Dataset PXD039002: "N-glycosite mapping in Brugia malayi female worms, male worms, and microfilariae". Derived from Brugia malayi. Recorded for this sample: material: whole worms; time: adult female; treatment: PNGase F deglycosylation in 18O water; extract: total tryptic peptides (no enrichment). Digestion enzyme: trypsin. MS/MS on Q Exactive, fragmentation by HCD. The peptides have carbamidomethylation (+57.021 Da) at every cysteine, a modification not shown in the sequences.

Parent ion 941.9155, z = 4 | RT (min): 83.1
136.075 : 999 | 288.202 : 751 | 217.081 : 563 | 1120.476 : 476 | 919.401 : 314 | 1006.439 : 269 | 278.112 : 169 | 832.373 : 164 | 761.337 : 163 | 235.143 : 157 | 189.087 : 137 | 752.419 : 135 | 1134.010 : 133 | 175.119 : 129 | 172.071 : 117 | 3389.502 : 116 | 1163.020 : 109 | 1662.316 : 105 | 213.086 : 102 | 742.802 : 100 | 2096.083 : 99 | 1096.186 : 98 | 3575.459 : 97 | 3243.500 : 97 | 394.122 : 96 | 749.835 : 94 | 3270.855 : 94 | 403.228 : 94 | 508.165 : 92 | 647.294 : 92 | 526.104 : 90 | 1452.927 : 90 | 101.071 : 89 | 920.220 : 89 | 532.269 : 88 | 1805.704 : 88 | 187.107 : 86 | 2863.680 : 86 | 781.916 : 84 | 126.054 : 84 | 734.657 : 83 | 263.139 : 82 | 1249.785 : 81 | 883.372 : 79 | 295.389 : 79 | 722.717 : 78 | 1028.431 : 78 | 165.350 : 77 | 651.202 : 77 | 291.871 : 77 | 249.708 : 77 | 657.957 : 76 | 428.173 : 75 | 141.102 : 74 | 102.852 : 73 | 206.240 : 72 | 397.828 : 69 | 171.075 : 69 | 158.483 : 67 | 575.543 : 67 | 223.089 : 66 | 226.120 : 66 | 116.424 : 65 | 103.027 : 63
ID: SELNYDDVYNQTGPDNTSVYVGNVNSSANDEDLR [fairly confident, 90%]
Modifications: none; Molecular formula: C156H234N44O65; Monoisotopic mass: 3763.6358 Da; Explained intensity: 60%; Bond coverage: 11 of 33; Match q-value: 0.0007; Order not fixed by the main ion series: S1-E2, L3-V24
Fragment ions:
  136.075 imm(Y)
  288.202 y2
  217.081 b2
  1120.476 y10
  919.401 y8
  1006.439 y9
  278.112 int(NY)
  832.373 y7
  761.337 y6
  235.143 int(VY-CO)
  189.087 a2
  175.119 y1
  172.071 int(GN)
  213.086 int(PD)
  394.122 int(YDD)
  403.228 y3
  508.165 int(NYDD)
  647.294 y5
  101.071 imm(Q)
  532.269 y4
  187.107 int(SV)
  263.139 int(VY)
  428.173 int(PDNT)